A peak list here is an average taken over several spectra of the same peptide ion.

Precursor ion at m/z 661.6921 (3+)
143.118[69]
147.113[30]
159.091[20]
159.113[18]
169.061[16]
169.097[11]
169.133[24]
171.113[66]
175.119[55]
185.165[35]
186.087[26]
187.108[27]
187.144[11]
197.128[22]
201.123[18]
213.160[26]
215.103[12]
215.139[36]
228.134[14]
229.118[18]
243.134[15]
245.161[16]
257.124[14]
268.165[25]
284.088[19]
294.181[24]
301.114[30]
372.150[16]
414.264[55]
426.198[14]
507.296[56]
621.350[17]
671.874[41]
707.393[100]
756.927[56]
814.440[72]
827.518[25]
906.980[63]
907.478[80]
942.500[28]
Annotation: 175.119 -> y1+, 827.518 -> y7+, 414.264 -> y7++, 507.296 -> y9++, 621.350 -> y11++, 671.874 -> y12++, 707.393 -> y13++, 756.927 -> y14++, 814.440 -> y15++, 906.980 -> y17++, 942.500 -> y18++, 171.113 -> b2+, 228.134 -> b3+, 143.118 -> a2+, 186.087 -> internal GQ, 187.108 -> internal DV-CO, 187.144 -> internal TL-CO, 197.128 -> internal TL-H2O, 201.123 -> internal LD-CO, 215.103 -> internal DV, 215.139 -> internal TL, 229.118 -> internal LD, 257.124 -> internal AGQ, 301.114 -> internal GQD, 372.150 -> internal AGQD, 907.478 -> y17++ 13C
Suggested sequence: VAGQDVATLDADALAQLRR
Conf.: very high
Competing matches: none in contention
Formula: C83H143N27O29; Bond coverage: 11 of 18; Taxon: Escherichia coli

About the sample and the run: Organism(s): Escherichia coli. Ions fragmented via HCD.